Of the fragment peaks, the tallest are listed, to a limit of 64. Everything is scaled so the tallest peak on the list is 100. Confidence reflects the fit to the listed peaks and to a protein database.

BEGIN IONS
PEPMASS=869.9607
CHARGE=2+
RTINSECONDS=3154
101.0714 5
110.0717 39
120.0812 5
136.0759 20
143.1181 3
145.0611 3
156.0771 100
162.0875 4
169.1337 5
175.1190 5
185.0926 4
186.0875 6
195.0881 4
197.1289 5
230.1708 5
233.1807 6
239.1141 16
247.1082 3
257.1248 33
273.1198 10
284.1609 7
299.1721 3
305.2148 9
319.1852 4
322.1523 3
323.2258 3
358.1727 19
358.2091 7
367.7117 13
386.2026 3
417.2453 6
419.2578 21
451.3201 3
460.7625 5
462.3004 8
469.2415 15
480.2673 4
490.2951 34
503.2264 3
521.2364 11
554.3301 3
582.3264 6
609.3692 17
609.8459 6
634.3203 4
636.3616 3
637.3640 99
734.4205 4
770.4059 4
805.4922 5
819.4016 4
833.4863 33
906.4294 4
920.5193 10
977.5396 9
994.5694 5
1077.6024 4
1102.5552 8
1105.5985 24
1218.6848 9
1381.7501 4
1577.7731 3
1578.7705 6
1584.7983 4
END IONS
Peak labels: immonium Q at 101.07 | immonium H at 110.07 | immonium F at 120.08 | immonium Y at 136.08 | int. SG at 145.06 | y1 at 156.08 | int. PV-CO at 169.13 | int. GQ at 186.09 | int. PV at 197.13 | y2-H2O at 239.11 | y2 at 257.12 | int. SGQ at 273.12 | int. PVS at 284.16 | int. GQL at 299.17 | intact tag at 305.21 | y3 at 358.17 | int. SGQL at 386.20 | b1 at 419.26 | a2 at 462.30 | int. PVSGQ at 469.24 | b2 at 490.30 | y4-H2O at 503.23 | y4 at 521.24 | int. PVSGQL at 582.33 | a3 at 609.37 | y5 at 634.32 | b3 at 637.36 | b4 at 734.42 | a5 at 805.49 | y7 at 819.40 | b5 at 833.49 | y8 at 906.43 | b6 at 920.52 | b7 at 977.54 | a8 at 1077.60 | y10 at 1102.56 | b8 at 1105.60 | b9 at 1218.68 | b10 at 1381.75
Candidate: (+304.21)-NAFPVSGQLYTTH
Confidence in the match: almost certain, 99%
Competing matches: -
Formula: C73[13C]7H120N18[15N]2O23 | Explained intensity: 84% | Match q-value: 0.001 | Protein's organism: Homo sapiens | Measured neutral mass: 1737.907 Da | Specificity: one end was not made by the enzyme

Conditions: The biological material was derived from Homo sapiens. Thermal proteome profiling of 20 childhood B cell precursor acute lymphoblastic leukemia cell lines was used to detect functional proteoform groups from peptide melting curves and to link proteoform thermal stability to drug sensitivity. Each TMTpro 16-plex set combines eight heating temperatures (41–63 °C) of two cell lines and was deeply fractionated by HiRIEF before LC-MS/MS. Sample details: material: cells; health: childhood B cell precursor acute lymphoblastic leukemia; extract: soluble protein after heat treatment; fraction: 55. Enzymatic digestion was performed using trypsin. Setup: Q Exactive HF, HCD.